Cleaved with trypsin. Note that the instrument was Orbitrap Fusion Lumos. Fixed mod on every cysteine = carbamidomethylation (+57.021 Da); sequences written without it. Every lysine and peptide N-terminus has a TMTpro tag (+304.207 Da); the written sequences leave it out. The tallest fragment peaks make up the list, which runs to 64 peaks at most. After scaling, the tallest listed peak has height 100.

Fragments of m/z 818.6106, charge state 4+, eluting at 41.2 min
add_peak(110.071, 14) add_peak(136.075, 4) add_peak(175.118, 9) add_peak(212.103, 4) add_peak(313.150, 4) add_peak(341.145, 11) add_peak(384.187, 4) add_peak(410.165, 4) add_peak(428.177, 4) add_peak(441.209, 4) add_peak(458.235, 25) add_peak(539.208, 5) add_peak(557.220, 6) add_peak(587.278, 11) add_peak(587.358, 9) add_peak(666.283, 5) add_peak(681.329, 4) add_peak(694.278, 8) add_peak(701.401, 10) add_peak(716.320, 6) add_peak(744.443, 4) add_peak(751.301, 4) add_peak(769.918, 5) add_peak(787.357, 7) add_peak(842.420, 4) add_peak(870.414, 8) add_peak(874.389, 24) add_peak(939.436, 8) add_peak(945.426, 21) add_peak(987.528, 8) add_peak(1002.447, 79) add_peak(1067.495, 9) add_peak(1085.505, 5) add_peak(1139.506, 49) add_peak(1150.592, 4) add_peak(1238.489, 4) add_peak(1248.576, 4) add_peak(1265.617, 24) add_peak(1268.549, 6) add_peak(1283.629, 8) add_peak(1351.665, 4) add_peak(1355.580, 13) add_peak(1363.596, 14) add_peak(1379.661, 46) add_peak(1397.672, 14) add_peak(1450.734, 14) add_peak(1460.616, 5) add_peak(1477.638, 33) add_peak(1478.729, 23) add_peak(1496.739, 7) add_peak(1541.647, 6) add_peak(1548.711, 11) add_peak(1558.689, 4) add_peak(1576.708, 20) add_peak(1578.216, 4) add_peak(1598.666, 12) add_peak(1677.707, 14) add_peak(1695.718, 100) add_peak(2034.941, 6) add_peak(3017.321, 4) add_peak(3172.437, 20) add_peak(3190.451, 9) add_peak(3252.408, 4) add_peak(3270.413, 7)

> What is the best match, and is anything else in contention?
1. RGS[+79.9663]NASQYDNVPGGESEHGASAEEGPER - confident

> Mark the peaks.
- imm(H), 110.071
- imm(Y), 136.075
- y1, 175.118
- internal-PGG, 212.103
- internal-PGGE, 341.145
- y3-NH3, 384.187
- internal-PGGES, 428.177
- y4-NH3, 441.209
- y4, 458.235
- internal-PGGESE, 557.220
- y5, 587.278
- b3-H3PO4, 587.358
- b4-H3PO4, 701.401
- y6, 716.320
- y7, 787.357
- a5, 842.420
- b5, 870.414
- y8, 874.389
- b6-H2O, 939.436
- y9, 945.426
- b7-H3PO4, 987.528
- y10, 1002.447
- b7-H2O, 1067.495
- b7, 1085.505
- y11, 1139.506
- b8-H3PO4, 1150.592
- b8, 1248.576
- b9-H3PO4, 1265.617
- y12, 1268.549
- y13, 1355.580
- b9, 1363.596
- b10-H3PO4, 1379.661
- b10-NH3, 1460.616
- b10, 1477.638
- b11-H3PO4, 1478.729
- y15, 1541.647
- a11, 1548.711
- b11-H2O, 1558.689
- b11, 1576.708
- y16, 1598.666
- y17-H2O, 1677.707
- y17, 1695.718
- b17-H3PO4, 2034.941

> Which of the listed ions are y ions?
y1, y4, y5, y6, y7, y8, y9, y10, y11, y12, y13, y15, y16 and y17.

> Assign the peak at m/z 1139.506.
The peak at m/z 1139.506 belongs to y11, i.e. the last 11 residues (HGASAEEGPER), charge 1+.

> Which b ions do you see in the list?
b5, b7, b8, b9, b10 and b11.

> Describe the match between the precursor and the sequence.
The calculated m/z is 818.6107, so the error is -0.1 ppm.